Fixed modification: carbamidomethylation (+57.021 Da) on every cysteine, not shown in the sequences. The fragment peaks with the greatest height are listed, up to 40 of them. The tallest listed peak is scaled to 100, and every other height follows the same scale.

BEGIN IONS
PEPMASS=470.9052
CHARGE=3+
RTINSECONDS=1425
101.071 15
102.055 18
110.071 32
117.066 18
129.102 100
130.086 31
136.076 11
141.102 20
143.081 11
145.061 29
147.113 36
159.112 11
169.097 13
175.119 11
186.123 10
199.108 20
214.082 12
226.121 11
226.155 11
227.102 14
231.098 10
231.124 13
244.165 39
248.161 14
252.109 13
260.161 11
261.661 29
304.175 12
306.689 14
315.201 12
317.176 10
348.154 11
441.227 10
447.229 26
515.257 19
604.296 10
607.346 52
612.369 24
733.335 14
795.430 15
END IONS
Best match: APEEEDKPTVAPK [0.90]
Modifications: none; Formula: C61H99N15O23; Error: -7.1 ppm; Backbone bonds with an ion: 6 of 12; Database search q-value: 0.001; Protein: 20 kDa chaperonin, chloroplastic (D9Q98_007486, A0A9D4TLB1); Precursor neutral mass: 1409.694 Da; Stretches of unproven order: E3-K7, P8-V10
Marked peaks:
| m/z | ion |
|---|---|
| 102.055 | Imm-E |
| 129.102 | y(1)-H2O |
| 130.086 | y(1)-NH3 |
| 141.102 | a(2) |
| 147.113 | y(1) |
| 169.097 | b(2) |
| 226.155 | y(2)-H2O |
| 244.165 | y(2) |
| 306.689 | y(6)++ |
| 315.201 | y(3) |
| 447.229 | y(12)+++ |
| 612.369 | y(6) |

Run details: The sample was prepared from Chlorella vulgaris. Sample conditions: material: whole cells; treatment: spark discharge; extract: pellet; time: directly processed. The digest was prepared with trypsin. Fragmentation: HCD; instrument: Q Exactive.